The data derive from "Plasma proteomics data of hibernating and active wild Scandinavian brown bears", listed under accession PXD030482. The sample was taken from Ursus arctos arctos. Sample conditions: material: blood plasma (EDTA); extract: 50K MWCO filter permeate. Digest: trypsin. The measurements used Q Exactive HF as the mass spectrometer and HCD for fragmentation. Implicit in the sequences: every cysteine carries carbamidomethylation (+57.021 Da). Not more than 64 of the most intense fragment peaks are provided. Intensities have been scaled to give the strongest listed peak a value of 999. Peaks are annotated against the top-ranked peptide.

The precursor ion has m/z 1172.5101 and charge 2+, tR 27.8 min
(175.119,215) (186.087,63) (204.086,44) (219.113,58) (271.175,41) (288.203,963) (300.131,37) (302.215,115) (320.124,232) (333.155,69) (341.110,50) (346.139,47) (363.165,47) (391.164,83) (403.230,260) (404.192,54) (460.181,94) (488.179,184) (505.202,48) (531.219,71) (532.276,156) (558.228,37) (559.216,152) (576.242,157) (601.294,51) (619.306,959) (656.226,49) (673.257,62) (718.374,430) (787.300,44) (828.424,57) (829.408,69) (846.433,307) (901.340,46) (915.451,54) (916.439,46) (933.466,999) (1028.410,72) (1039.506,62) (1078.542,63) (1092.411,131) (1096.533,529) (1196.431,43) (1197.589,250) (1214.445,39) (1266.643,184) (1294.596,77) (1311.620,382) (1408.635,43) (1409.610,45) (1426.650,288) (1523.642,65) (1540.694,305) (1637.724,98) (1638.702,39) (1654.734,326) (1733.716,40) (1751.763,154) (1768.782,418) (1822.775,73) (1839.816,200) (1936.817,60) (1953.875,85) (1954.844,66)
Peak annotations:
175.119	y1
288.203	y2
403.230	y3
532.276	y4
619.306	y5
718.374	y6
846.433	y7
933.466	y8
1096.533	y9
1197.589	y10
1311.620	y11
1426.650	y12
1540.694	y13
1654.734	y14
1768.782	y15
1839.816	y16
1953.875	y17
320.124	b3
391.164	b4
505.202	b5
576.242	b6
271.175	y2-NH3
601.294	y5-H2O
828.424	y7-H2O
829.408	y7-NH3
915.451	y8-H2O
916.439	y8-NH3
1294.596	y11-NH3
1408.635	y12-H2O
1409.610	y12-NH3
1637.724	y14-NH3
1751.763	y15-NH3
1822.775	y16-NH3
1936.817	y17-NH3
488.179	b5-NH3
558.228	b6-H2O
559.216	b6-NH3
673.257	b7-NH3
787.300	b8-NH3
901.340	b9-NH3
363.165	a4
186.087	int. AN
219.113	int. FA
300.131	int. NAN
333.155	int. FAN
404.192	int. FANA
First choice: GDFANANNNDNTYSQVSEDLR (99%)
Elemental formula: C95H142N30O40 | Calculated monoisotopic mass: 2343.0000 Da | Error: +2.4 ppm | Share of listed intensity explained: 88% | Backbone bonds with an ion: 18 of 20 | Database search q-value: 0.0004 | Order not shown by the fragments: G1-F3